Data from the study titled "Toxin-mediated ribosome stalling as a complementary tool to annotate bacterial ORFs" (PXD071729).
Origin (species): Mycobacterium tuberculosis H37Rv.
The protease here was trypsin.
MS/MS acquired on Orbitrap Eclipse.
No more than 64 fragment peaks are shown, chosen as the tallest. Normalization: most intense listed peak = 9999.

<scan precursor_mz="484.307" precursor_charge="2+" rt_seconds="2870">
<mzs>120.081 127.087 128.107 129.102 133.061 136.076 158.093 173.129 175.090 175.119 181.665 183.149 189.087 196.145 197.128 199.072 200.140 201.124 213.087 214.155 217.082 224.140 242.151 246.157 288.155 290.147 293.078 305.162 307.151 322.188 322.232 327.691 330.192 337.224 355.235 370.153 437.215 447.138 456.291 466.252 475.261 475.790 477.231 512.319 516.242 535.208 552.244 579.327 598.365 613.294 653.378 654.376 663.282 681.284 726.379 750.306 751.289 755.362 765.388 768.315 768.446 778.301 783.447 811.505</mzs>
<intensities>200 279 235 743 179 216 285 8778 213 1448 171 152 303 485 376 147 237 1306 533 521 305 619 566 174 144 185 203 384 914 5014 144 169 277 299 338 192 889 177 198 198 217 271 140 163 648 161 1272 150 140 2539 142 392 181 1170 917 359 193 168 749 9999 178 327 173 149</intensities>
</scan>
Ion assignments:
175.119,y1 +R
246.157,y2 +A
456.291,y4 +PL
811.505,y7 +IIE
512.319,b4
158.093,y1-NH3
475.790,parent-NH3(2+)
Candidate: RIIEPLAR - 90%
Theoretical neutral mass: 966.5974 Da; Explained intensity: 5%; Protein: Phosphoserine phosphatase SerB2 (serB2, O53289); Position in protein: 278-285; Taxon: Mycobacterium tuberculosis
Likely also present: SLSEDDFR [z=2] - b2 201.124, b3 288.155, y2 322.188, y3 437.215, y4 552.244, y5 681.284, y6 768.315